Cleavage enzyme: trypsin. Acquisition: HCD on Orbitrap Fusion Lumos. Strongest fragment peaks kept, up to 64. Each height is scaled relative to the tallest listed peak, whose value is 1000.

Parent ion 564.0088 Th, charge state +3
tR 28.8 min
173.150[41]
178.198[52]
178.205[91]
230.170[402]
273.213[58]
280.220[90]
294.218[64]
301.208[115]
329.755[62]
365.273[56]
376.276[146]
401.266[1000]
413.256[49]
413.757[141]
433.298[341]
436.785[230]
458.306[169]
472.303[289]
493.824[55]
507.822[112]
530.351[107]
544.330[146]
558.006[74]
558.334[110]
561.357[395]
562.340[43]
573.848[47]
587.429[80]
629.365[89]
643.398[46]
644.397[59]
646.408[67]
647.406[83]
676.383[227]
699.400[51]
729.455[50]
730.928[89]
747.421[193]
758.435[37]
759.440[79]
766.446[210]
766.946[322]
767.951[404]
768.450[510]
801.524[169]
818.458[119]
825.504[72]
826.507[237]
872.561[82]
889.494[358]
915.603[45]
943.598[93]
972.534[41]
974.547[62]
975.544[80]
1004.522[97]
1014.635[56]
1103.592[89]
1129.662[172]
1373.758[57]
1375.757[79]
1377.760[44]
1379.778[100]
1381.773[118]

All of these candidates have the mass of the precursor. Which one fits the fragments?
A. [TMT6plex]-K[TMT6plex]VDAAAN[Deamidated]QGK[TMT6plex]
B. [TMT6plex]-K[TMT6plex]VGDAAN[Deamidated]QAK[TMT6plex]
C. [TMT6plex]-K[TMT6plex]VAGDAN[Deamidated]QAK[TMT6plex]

Selected: A, [TMT6plex]-K[TMT6plex]VDAAAN[Deamidated]QGK[TMT6plex]. Series b and y, matched ions: 21 for A, 6 for B and 6 for C.

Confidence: firm
Assigned peaks: intact tag (230.170) | b1^2 (294.218) | y1 (376.276) | b3^2 (401.266) | y2 (433.298) | b4^2 (436.785) | b5^2 (472.303) | b6^2 (507.822) | y3-NH3 (544.330) | prec-H2O^3 (558.006) | prec-NH3^3 (558.334) | y3 (561.357) | b1 (587.429) | b8^2 (629.365) | y4 (676.383) | y5 (747.421) | b3 (801.524) | y6 (818.458) | b4 (872.561) | y7 (889.494) | a5 (915.603) | b5 (943.598) | y8 (1004.522) | b6 (1014.635) | y9 (1103.592) | b7 (1129.662)